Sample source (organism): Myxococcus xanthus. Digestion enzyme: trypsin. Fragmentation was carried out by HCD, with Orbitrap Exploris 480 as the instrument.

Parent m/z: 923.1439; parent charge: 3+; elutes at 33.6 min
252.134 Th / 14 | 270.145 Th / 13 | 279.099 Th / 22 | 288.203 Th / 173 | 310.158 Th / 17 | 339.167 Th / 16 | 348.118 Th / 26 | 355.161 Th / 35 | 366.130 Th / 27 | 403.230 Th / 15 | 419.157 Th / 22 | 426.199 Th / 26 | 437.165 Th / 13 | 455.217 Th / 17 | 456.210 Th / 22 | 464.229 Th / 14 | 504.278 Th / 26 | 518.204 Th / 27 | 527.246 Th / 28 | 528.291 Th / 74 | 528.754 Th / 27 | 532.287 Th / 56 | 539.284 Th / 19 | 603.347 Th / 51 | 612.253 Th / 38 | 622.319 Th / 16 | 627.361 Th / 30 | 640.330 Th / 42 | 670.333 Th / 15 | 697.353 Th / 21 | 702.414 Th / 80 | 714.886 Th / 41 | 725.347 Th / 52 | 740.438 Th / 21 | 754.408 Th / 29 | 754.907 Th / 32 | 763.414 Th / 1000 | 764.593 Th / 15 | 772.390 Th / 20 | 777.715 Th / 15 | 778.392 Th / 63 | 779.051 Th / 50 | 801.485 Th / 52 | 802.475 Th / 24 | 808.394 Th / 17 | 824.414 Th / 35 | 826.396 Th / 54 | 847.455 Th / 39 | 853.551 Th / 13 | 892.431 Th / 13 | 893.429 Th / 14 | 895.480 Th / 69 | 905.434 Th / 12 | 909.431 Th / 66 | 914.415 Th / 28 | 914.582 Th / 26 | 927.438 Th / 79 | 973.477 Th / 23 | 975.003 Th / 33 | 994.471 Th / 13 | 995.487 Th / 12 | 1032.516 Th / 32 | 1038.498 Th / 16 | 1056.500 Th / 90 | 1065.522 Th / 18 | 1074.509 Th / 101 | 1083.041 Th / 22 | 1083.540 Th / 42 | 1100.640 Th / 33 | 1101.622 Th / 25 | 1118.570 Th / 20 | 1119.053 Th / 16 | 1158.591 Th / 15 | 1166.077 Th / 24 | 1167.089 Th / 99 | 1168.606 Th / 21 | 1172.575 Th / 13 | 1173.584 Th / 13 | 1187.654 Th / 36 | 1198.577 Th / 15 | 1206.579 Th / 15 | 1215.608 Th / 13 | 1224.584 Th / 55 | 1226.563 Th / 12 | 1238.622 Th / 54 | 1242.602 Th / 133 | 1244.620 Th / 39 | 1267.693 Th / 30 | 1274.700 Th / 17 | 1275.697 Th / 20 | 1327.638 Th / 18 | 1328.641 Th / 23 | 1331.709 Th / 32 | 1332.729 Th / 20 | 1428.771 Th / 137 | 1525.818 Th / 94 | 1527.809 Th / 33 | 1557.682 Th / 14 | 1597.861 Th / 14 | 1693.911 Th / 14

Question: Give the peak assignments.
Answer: y(2) +LR at 288.203; y(3) +D at 403.230; y(4) +T at 504.278; y(5) +V at 603.347; y(6) +V at 702.414; y(7) +V at 801.485; y(10) +GEL at 1100.640; y(11) +S at 1187.654; y(12) +S at 1274.700; y(13) +G at 1331.709; y(14) +P at 1428.771; y(14) 2+ at 714.886; y(15) +P at 1525.818; y(15) 2+ at 763.414; y(17) +PA at 1693.911; y(17) 2+ at 847.455; b(4) at 456.210; b(5) +A at 527.246; b(6) +L at 640.330; b(7) +G at 697.353; b(8) +E at 826.396; b(9) +T at 927.438; b(10) +F at 1074.509; b(12) +PA at 1242.602; y(15)-H2O 2+ at 754.408; y(15)-NH3 2+ at 754.907; b(6)-H2O at 622.319; b(8)-H2O at 808.394; b(9)-H2O at 909.431; b(10)-H2O at 1056.500; b(12)-H2O at 1224.584; internal PPG at 252.134; internal PPGS at 339.167; internal PEQ at 355.161; internal PEQA at 426.199; internal PEQAL at 539.284; y(12) M+1 at 1275.697

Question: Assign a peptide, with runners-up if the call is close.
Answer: TPEQALGETFPAPPGSSGELVVVTDLR
Posterior probability: 0.99
Lower-ranked matches: none
Probable co-eluting peptide: VFFDADGELLIVPQAGR (2+, m/z 923.99): y(5) at 528.291; y(6) at 627.361; y(7) at 740.438; y(12) at 1267.693